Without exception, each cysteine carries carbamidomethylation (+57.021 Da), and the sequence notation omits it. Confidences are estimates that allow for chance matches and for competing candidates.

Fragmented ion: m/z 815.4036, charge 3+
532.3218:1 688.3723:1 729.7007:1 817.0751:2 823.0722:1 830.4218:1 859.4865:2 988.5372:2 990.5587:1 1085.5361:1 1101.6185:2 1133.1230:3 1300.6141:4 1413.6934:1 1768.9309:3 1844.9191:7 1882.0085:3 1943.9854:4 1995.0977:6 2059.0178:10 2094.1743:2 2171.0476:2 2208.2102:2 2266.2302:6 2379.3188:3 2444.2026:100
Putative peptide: ASVQDVNAFVIGGHGDDMVPFIR
Match probability: 0.90
PTMs: none
Calculated mass: 2443.1954 Da
Precursor error: -2.6 ppm
Bond coverage: 8 of 22
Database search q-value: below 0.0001
Source protein: Malate dehydrogenase (CPM_0403, A0A1N5T270)
Position in protein: 167-189
Taxon: Cuniculiplasma divulgatum
Annotated peaks:
- y4+, 532.3218
- y20+++, 729.7007
- y15++, 830.4218
- y20-NH3++, 1085.5361
- y12+, 1300.6141
- y13+, 1413.6934
- y17+, 1844.9191
- y18+, 1943.9854
- y19+, 2059.0178
- p+, 2444.2026

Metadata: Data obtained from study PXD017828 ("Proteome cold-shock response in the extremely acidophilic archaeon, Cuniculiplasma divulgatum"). Biological source: Cuniculiplasma divulgatum. Experimental condition: strain: S5 (JCM 30642T); material: cells; medium: modified DSMZ medium 88. The protease here was trypsin.